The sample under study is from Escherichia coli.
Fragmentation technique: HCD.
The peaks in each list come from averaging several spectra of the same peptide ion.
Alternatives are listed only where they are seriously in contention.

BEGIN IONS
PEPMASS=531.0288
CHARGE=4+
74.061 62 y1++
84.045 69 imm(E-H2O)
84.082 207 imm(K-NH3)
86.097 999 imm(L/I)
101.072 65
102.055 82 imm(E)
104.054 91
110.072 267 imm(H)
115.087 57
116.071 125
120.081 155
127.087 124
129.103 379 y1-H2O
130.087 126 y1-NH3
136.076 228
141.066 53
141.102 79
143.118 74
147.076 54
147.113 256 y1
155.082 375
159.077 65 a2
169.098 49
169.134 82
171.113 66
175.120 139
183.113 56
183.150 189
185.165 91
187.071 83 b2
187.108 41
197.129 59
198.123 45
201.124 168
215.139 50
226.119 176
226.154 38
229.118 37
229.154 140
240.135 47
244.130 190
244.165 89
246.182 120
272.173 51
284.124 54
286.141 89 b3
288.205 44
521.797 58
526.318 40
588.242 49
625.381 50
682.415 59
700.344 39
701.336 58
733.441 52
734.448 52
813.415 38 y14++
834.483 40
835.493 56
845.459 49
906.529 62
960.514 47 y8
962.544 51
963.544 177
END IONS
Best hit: ADVLPLDSNHVNTEEARLK
Probability correct: 90%
Elemental formula: C90H149N27O32
Explained intensity: 39%
From protein: Aspartate--tRNA ligase (aspS, P21889)
Protein positions: 105-123
Residues whose order the peaks leave open: A1-D2, L4-P5, L6-V11, N12-L18